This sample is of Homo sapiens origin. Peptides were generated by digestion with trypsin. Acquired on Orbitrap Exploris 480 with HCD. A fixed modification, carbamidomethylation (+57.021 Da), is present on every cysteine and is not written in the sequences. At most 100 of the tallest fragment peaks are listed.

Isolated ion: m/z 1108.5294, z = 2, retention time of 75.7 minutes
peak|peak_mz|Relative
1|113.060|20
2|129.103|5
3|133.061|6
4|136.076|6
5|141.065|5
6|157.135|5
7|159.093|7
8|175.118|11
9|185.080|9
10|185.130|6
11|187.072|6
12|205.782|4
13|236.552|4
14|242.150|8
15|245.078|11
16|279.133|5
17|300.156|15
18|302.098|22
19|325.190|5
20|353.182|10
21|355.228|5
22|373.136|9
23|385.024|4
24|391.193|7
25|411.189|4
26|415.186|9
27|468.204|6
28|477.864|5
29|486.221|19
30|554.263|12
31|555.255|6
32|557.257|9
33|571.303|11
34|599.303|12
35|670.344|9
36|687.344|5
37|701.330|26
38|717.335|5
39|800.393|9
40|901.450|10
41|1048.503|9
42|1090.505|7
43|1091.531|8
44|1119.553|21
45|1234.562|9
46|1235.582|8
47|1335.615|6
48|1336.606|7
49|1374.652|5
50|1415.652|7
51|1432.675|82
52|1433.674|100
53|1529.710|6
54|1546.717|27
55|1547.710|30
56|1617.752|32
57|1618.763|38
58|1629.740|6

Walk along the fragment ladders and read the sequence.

The precursor has m/z 1108.5294 and charge 2+, which gives a neutral mass of 2215.044 Da.

Stepping through the y ions from the C-terminus, beginning from water plus a proton (19.018):
y1 175.118: +156.100 = R
y3 391.193: +216.075 = possibly D + T, or E + S
y4 554.263: +163.070 = Y
y5 701.330: +147.067 = F
y6 800.393: +99.063 = V
y7 901.450: +101.057 = T
y8 1048.503: +147.053 = F
y9 1119.553: +71.050 = A
y10 1234.562: +115.009 = D
y11 1335.615: +101.053 = T
y12 1432.675: +97.060 = P
y13 1546.717: +114.042 = N
y14 1617.752: +71.035 = A
Gap from the last y ion to MH+: 598.30 = an open gap

b ladder, starting at 1.007 for a proton, read from the N-terminus:
b2 185.130: +184.123 = possibly A + L/I
b3 300.156: +115.026 = D
b(n) 486.221: +186.065 = possibly W, or A + D, or E + G
b(n) 599.303: +113.082 = L/I
b(n) 670.344: +71.041 = A

These steps get as far as (184.123 Da)D(186.065 Da)LANPTDAFTVFY(216.075 Da)R, leaving the gaps open. Leu and Ile weigh the same, so both are written L.

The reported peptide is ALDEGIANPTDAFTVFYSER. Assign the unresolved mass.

184.123 = AL (calculated 184.121)
186.065 = EG (calculated 186.064)
216.075 = SE (calculated 216.075)
Peptide mass: 2215.043 Da (calculated).

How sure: 99%
Fragment annotation: 136.076: Imm-Y; 157.135: a(2); 175.118: y(1); 185.130: b(2); 187.072: internal-EG; 242.150: internal-GIA; 245.078: internal-DE; 300.156: b(3); 302.098: internal-DEG; 391.193: y(3); 411.189: b(4)-H2O; 468.204: b(5)-H2O; 486.221: b(5); 554.263: y(4); 599.303: b(6); 670.344: b(7); 701.330: y(5); 800.393: y(6); 901.450: y(7); 1048.503: y(8); 1119.553: y(9); 1234.562: y(10); 1335.615: y(11); 1415.652: y(12)-NH3; 1432.675: y(12); 1433.674: y(12) iso1; 1529.710: y(13)-NH3; 1546.717: y(13); 1547.710: y(13) iso1; 1617.752: y(14); 1618.763: y(14) iso1